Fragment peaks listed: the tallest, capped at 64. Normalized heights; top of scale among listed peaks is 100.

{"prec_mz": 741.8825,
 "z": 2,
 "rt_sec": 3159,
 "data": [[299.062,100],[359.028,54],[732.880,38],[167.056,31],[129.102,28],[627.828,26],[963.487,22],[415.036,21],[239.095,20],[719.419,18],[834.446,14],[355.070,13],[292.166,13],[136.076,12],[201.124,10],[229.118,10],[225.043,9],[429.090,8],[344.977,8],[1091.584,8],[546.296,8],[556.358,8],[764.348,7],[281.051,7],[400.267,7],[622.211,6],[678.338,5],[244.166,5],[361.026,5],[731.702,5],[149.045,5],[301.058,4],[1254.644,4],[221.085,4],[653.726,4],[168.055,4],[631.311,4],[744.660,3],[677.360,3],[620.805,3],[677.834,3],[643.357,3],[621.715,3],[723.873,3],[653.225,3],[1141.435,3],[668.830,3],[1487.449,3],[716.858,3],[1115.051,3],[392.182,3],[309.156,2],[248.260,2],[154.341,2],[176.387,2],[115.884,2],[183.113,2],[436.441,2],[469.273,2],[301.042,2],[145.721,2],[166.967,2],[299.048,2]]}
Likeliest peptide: EVYKEDYGVRPK (0.99)
Calculated mass: 1481.7514 Da | Error: -0.7 ppm | Intensity explained: 38% | Bond coverage: 10 of 11 | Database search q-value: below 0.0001 | Source protein: DNA-directed RNA polymerase I subunit RPA1 (RpI1, P91875) | Position in protein: 1288-1299 | Observed mass: 1481.750 Da | Residues whose order the peaks leave open: G8-V9
Assigned peaks: 244.166 y2 | 400.267 y3 | 556.358 y5 | 719.419 y6 | 834.446 y7 | 963.487 y8 | 1091.584 y9 | 546.296 y9++ | 1254.644 y10 | 627.828 y10++ | 677.360 y11++ | 229.118 b2 | 392.182 b3 | 764.348 b6 | 668.830 b11++ | 129.102 y1-H2O | 631.311 b5-H2O | 201.124 a2 | 732.880 prec-H2O++ | 136.076 imm. Y

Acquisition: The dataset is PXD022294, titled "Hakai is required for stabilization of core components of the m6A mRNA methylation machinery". Species of origin: Drosophila melanogaster. Conditions of this sample: strain: S2R+; material: cells; genotype: control knockdown (lacZ dsRNA). The peptides come from proteins digested with trypsin. Peptides were fragmented with HCD and the spectra were recorded on Q Exactive Plus.